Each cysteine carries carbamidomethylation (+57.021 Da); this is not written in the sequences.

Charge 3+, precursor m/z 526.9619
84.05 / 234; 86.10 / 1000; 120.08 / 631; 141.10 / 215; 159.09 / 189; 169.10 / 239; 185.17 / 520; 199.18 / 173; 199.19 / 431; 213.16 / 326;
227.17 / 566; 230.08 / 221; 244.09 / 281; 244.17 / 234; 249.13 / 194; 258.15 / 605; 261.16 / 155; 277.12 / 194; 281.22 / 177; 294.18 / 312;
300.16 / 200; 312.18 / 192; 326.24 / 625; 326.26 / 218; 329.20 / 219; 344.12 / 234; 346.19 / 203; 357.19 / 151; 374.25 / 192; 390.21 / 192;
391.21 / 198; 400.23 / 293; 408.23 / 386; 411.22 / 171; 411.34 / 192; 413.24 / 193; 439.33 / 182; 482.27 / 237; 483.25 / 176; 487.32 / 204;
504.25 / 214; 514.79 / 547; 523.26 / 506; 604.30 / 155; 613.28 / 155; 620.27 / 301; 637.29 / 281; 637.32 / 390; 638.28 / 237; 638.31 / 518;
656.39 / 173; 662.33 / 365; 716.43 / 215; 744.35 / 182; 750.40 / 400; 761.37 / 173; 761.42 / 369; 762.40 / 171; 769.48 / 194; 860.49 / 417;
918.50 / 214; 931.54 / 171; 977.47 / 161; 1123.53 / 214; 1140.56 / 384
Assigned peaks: 86.10 (imm(L/I)), 120.08 (imm(F)), 326.24 (b3+), 227.17 (b2+), 523.26 (y4+), 750.40 (y6+), 408.23 (y3+), 1140.56 (y9+), 294.18 (y2+), 620.27 (y5-NH3+), 637.29 (y5+), 84.05 (imm(E-H2O)), 344.12 (int. NDN), 504.25 (int. IFEN), 1123.53 (y9-NH3+), 390.21 (int. IFE), 439.33 (b4+)
Top candidate: LLVIFENINDNFK (99%)
Precursor mass error: +11.7 ppm | Explained intensity: 36% | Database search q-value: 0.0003 | Source protein: Armadillo repeat-containing X-linked protein 3 (ARMCX3, Q9UH62) | Protein positions: 305-317 | Species: Homo sapiens | Neutral mass: 1577.864 Da | Order not shown by the fragments: F5-N7, F12-K13

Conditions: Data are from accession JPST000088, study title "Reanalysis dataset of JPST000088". Material from Homo sapiens was analysed. Proteolysis was carried out with trypsin. The spectra were recorded on TripleTOF 5600.